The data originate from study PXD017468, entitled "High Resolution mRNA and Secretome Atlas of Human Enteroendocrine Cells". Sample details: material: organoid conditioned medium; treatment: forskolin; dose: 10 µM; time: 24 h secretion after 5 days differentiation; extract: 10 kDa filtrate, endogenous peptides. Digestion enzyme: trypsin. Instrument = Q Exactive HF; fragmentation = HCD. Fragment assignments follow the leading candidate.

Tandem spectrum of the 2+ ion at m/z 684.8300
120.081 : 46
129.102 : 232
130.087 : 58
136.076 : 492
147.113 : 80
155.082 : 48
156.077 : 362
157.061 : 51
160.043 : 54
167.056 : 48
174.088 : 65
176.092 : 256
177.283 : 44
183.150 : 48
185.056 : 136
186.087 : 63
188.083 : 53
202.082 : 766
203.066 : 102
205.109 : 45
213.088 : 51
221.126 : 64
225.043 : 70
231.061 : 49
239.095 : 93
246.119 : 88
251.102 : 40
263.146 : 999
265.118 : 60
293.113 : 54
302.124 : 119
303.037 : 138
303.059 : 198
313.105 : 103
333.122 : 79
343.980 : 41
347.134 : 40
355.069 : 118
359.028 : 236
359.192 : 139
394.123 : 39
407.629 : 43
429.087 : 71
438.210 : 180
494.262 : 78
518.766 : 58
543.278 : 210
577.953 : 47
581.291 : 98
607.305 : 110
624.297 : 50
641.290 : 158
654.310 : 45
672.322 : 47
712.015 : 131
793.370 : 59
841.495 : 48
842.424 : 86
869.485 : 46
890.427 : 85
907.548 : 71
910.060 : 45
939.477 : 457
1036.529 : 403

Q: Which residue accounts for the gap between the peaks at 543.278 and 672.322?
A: Gap of 129.044 observed, consistent with residue mass 129.043 for glutamate (E).

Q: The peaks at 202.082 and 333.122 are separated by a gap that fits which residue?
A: The separation is 131.040, consistent with methionine (M) at residue mass 131.040.

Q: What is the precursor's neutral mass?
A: Using (m/z − 1.00728) × 2, the mass is 1367.645 Da.

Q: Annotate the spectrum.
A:
  147.113 y1
  359.192 y3
  543.278 y5
  672.322 y6
  842.424 y8
  939.477 y9
  1036.529 y10
  518.766 y10²⁺
  202.082 b2
  333.122 b3
  129.102 y1-H2O
  130.087 y1-NH3
  654.310 y6-H2O
  185.056 b2-NH3
  174.088 a2
  494.262 internal PPGIE
  581.291 internal PGIEPS

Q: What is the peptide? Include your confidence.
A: SNMPPGIEPSPDK
Chance of being right: 99%

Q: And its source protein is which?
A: Catalase (CAT, P00432, Bos taurus), residues 337 to 349.

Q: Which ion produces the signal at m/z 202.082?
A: The peak at m/z 202.082 is the ion b2, which here means the first 2 residues (SN), charge 1+.

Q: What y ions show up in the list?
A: y1, y3, y5, y6, y8, y9 and y10.